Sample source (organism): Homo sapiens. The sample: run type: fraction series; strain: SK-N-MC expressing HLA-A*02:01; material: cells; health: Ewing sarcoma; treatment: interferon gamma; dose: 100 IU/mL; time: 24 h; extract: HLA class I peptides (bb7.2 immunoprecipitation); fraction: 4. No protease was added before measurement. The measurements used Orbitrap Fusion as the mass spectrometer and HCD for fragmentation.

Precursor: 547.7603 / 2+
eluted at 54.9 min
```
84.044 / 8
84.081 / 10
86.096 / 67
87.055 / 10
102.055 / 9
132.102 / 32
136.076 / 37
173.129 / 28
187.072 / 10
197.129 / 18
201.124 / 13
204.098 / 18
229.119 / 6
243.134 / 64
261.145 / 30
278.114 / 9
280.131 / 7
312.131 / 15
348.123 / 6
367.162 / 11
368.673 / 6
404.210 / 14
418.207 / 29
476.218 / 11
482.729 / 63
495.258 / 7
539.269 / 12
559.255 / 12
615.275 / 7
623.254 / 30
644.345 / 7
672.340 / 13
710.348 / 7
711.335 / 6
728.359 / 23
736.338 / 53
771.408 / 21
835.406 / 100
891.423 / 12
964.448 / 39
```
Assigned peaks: y2 +NA (204.098) | y3 +Y (367.162) | b2 +SL (201.124) | b6 (615.275) | b7 +I (728.359) | b8 +Y (891.423) | y2-NH3 (187.072) | b7-H2O (710.348) | b7-NH3 (711.335) | a2 (173.129) | imm. Q-NH3 (84.044) | imm. L/I (86.096) | imm. N (87.055) | imm. Y (136.076)
Potential peptides:
#1 SLDGQNIYNA: very likely, 90%
Chemical formula: C46H71N13O18 | Error: +1.9 ppm | Matched intensity: 29% | Cleavages seen: 4 of 9 | Taxon: Homo sapiens | Measured neutral mass: 1093.506 Da